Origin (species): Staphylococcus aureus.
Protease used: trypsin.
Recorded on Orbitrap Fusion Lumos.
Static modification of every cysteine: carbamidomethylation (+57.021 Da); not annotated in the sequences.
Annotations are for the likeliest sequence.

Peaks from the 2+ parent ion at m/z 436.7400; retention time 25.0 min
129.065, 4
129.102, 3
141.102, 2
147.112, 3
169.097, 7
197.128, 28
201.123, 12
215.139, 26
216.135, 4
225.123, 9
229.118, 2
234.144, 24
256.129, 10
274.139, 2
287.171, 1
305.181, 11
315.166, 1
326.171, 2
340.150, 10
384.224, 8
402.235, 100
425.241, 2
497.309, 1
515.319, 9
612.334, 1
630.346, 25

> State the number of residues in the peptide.
Number of residues: 8.

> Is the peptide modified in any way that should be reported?
No, none.

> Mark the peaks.
y1 +K at 147.112, y2 +S at 234.144, y3 +A at 305.181, y4 +P at 402.235, y5 +I at 515.319, y6 +D at 630.346, y1-H2O at 129.102, y2-H2O at 216.135, y3-H2O at 287.171, y4-H2O at 384.224, y5-H2O at 497.309, y6-H2O at 612.334, b2-H2O at 225.123, b3-H2O at 340.150, a2 at 215.139, PA-CO internal at 141.102, PA internal at 169.097, ID-CO internal at 201.123, ID internal at 229.118, PAS internal at 256.129, DIP internal at 326.171

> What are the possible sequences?
1. EIDIPASK [very high, 99%]

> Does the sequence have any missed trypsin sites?
The peptide contains none.